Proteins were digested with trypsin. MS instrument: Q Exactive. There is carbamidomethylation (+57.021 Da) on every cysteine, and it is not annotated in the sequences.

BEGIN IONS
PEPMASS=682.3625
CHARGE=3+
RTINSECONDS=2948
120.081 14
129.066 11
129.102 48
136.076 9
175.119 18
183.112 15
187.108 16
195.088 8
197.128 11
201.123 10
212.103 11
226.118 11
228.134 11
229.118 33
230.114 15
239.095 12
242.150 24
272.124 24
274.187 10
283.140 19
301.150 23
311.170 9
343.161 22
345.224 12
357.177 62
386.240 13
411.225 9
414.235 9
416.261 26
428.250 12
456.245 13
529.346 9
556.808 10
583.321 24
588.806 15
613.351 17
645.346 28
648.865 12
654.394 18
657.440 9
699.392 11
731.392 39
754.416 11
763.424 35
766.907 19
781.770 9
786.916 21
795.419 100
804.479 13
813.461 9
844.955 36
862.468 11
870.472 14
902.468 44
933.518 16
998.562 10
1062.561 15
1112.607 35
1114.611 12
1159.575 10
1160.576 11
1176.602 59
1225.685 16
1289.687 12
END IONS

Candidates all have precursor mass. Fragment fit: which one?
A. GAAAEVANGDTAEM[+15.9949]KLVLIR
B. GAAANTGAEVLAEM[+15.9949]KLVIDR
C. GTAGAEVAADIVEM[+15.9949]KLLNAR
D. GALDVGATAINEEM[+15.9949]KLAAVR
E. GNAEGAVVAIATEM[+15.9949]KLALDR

D, GALDVGATAINEEM[+15.9949]KLAAVR.

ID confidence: near certain
Identified fragments:
| m/z | ion |
|---|---|
| 129.07 | b2 |
| 175.12 | y1 |
| 201.12 | internal LD-CO |
| 212.10 | internal GAT-H2O |
| 228.13 | internal IN |
| 229.12 | internal LD |
| 230.11 | internal GAT |
| 242.15 | b3 |
| 272.12 | internal DVG |
| 274.19 | y2 |
| 301.15 | internal GATA |
| 343.16 | internal DVGA |
| 345.22 | y3 |
| 357.18 | b4 |
| 416.26 | y4 |
| 428.25 | a5 |
| 456.25 | b5 |
| 529.35 | y5 |
| 556.81 | y10-CH4SO++ |
| 588.81 | y10++ |
| 613.35 | y11-CH4SO++ |
| 645.35 | y11++ |
| 657.44 | y6 |
| 699.39 | y13-CH4SO++ |
| 731.39 | y13++ |
| 763.42 | y15-CH4SO++ |
| 766.91 | y14++ |
| 795.42 | y15++ |
| 804.48 | y7 |
| 844.96 | y16++ |
| 870.47 | y17-CH4SO++ |
| 902.47 | y17++ |
| 933.52 | y8 |
| 998.56 | y9-CH4SO |
| 1062.56 | y9 |
| 1112.61 | y10-CH4SO |
| 1159.58 | y10-NH3 |
| 1160.58 | y10-NH3 13C |
| 1176.60 | y10 |
| 1225.69 | y11-CH4SO |
| 1289.69 | y11 |